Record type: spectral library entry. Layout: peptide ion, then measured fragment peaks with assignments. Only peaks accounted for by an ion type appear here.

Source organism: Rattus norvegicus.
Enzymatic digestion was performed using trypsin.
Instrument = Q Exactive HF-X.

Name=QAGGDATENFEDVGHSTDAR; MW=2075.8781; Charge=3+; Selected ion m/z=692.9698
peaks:
200.100=11% "b2"
244.090=34% "int. GDA"
246.160=100% "y2"
411.160=11% "b5-H2O"
412.150=28% "b5-NH3"
462.230=11% "y4"
479.230=13% "y9 2+"
483.190=10% "b6-NH3"
549.260=35% "y5"
617.280=11% "y11 2+"
674.290=10% "y12 2+"
686.330=21% "y6"
687.300=11% "p-NH3 3+"
712.290=14% "b8-H2O"
743.340=58% "y7"
789.340=11% "y14 2+"
842.400=20% "y8"
957.440=25% "y9"
1068.490=10% "y10-H2O"
1086.470=19% "y10"
$$$$
Reliability: 99%

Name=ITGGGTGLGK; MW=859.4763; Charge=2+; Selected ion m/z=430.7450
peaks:
215.140=16% "b2"
317.220=14% "y3"
374.240=16% "y4"
475.290=9% "y5"
589.330=23% "y7"
646.350=100% "y8"
747.400=72% "y9"
$$$$
Reliability: 99%

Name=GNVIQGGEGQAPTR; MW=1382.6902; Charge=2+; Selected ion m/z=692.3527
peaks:
242.150=5% "int. IQ"
271.140=94% "b3"
315.130=5% "int. EGQ"
356.190=6% "y3-NH3"
373.220=23% "y3"
384.220=11% "b4"
444.260=16% "y4"
491.740=11% "y10-H2O 2+"
495.260=4% "b5-NH3"
572.310=4% "y5"
629.340=25% "y6"
758.370=5% "y7"
815.400=18% "y8"
872.420=100% "y9"
982.470=10% "y10-H2O"
983.450=25% "y10-NH3"
1000.480=80% "y10"
1113.570=23% "y11"
$$$$
Reliability: 99%

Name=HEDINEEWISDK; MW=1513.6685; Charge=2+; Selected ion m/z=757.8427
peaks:
239.110=42% "a2"
244.090=11% "int. NE"
244.130=5% "y2-H2O"
249.100=27% "b2-H2O"
262.140=39% "y2"
267.110=82% "b2"
331.160=5% "y3-H2O"
349.170=100% "y3"
364.120=19% "b3-H2O"
382.130=41% "b3"
444.240=4% "y4-H2O"
462.260=39% "y4"
472.200=5% "int. EDIN"
495.220=21% "b4"
527.220=4% "b8 2+"
609.260=15% "b5"
648.340=30% "y5"
738.300=20% "b6"
748.840=10% "p-H2O 2+"
777.370=11% "y6"
849.340=5% "b7-H2O"
850.330=5% "b7-NH3"
867.350=61% "b7"
906.420=7% "y7"
1020.460=17% "y8"
1025.430=12% "a8"
1035.410=4% "b8-H2O"
1036.410=7% "b8-NH3"
1053.420=36% "b8"
1133.550=9% "y9"
1138.520=3% "a9"
1166.510=12% "b9"
1248.570=30% "y10"
1368.560=5% "b11"
1377.610=24% "y11"
$$$$
Reliability: 99%

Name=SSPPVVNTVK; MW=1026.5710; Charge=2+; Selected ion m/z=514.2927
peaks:
246.180=3% "y2"
254.110=4% "b3-H2O"
294.180=6% "int. PPV"
347.230=3% "y3"
370.220=1% "y7-NH3 2+"
378.730=42% "y7 2+"
393.250=6% "int. PPVV"
410.240=3% "int. PVVN"
418.250=2% "y8-H2O 2+"
427.260=100% "y8 2+"
444.240=2% "y4-NH3"
461.270=8% "y4"
505.290=2% "p-H2O 2+"
507.290=6% "int. PPVVN"
511.290=6% "int. PVVNT"
560.340=18% "y5"
608.340=15% "int. PPVVNT"
659.410=15% "y6"
738.450=3% "y7-H2O"
739.430=3% "y7-NH3"
756.460=75% "y7"
853.510=17% "y8"
$$$$
Reliability: 99%